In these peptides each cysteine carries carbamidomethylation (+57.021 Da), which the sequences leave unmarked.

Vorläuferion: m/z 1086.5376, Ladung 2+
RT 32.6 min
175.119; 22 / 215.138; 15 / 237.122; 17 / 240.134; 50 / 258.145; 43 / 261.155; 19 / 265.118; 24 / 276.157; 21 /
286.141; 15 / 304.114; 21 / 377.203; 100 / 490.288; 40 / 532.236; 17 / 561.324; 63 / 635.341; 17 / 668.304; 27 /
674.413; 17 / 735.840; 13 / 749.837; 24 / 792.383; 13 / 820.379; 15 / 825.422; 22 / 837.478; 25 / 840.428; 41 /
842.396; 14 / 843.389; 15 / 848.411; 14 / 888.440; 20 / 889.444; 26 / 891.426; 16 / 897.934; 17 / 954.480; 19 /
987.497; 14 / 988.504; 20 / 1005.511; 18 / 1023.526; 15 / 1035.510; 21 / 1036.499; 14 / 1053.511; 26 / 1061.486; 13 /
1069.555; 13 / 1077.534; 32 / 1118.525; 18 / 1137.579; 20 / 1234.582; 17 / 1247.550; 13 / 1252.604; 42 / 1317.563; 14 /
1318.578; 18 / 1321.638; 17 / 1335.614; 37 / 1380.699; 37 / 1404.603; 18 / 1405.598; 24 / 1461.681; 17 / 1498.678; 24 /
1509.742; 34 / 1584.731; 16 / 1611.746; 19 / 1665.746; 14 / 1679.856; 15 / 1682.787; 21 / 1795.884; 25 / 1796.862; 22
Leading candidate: YTIDGLEKDNADYIAITEK
Confidence in the match: 99%
Competing matches: -
Calculated monoisotopic mass: 2171.0634 Da; Precursor error: -1.3 ppm; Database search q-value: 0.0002; Source protein: Uncharacterized protein (pdam_00001018, A0A3M6T619); Order not shown by the fragments: Y1-T2, G5-L6, A11-D12, E18-K19
What each peak is: 215.138 [TI internal]; 237.122 [a2]; 258.145 [y2-H2O]; 265.118 [b2]; 276.157 [y2]; 286.141 [IDG internal]; 377.203 [y3]; 490.288 [y4]; 532.236 [b5-H2O]; 561.324 [y5]; 668.304 [b12^2]; 674.413 [y6]; 749.837 [b13^2]; 792.383 [b7]; 837.478 [y7]; 840.428 [y15^2]; 889.444 [b16-H2O^2]; 897.934 [y16^2]; 954.480 [y17^2]; 1005.511 [y9-H2O]; 1023.526 [y9]; 1035.510 [b9]; 1077.534 [precursor-H2O^2]; 1137.579 [y10]; 1234.582 [y11-H2O]; 1252.604 [y11]; 1318.578 [b12-NH3]; 1335.614 [b12]; 1380.699 [y12]; 1498.678 [b13]; 1509.742 [y13]; 1611.746 [b14]; 1665.746 [b15-NH3]; 1679.856 [y15]; 1682.787 [b15]; 1795.884 [b16]

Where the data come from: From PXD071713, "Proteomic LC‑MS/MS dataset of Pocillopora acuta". Sample from Pocillopora acuta. Proteolysis was carried out with trypsin. Data were collected with HCD fragmentation on Q Exactive HF.